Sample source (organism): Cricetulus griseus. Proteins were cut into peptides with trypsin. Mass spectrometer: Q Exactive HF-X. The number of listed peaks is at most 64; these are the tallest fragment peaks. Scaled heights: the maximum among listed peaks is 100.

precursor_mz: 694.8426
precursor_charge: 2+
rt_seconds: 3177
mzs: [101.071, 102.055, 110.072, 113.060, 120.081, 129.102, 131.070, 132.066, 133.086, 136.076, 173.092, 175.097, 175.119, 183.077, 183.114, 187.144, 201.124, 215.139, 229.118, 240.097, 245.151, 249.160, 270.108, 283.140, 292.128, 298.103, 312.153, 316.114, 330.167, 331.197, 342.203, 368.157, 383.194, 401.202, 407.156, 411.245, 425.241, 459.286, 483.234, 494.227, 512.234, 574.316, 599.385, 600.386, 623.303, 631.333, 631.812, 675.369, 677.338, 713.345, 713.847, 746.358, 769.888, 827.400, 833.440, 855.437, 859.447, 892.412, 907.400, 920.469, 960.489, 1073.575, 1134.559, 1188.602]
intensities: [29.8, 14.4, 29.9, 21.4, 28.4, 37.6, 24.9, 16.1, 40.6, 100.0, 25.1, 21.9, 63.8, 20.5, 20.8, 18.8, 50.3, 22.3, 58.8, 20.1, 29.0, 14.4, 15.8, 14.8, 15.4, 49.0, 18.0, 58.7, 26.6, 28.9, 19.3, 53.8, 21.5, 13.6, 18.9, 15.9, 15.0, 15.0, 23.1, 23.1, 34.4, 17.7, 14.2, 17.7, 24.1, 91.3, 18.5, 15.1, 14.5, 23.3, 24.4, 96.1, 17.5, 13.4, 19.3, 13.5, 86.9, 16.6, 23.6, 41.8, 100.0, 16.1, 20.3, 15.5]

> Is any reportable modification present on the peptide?
Yes, report deamidation on N3.

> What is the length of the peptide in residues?
12 residues.

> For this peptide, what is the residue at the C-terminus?
Arginine, symbol R.

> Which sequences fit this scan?
#1 EAN[+0.9840]LTLDGYVHR - almost certain, 99%

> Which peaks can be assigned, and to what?
102.055: a1
110.072: immonium H
136.076: immonium Y
173.092: a2
175.119: y1
183.077: b2-H2O
187.144: internal-LT-CO
201.124: internal-N[+0.9840]L-CO
215.139: internal-LT
229.118: internal-N[+0.9840]L
298.103: b3-H2O
312.153: internal-N[+0.9840]LT-H2O
316.114: b3
330.167: internal-N[+0.9840]LT
401.202: internal-AN[+0.9840]LT
411.245: y3
512.234: b5-H2O
574.316: y4
631.333: y5
746.358: y6
859.447: y7
960.489: y8
1073.575: y9
1188.602: y10

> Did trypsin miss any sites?
None.

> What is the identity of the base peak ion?
That's y8 at m/z 960.489, in other words the last 8 residues (TLDGYVHR), charge 1+.

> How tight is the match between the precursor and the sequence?
Theoretical m/z 694.8439; mass error -1.8 ppm.

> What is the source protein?
Contactin associated protein-like 1 (A0A8C2N713), residues 283 to 294 (not unique: other genes encoding it, 3).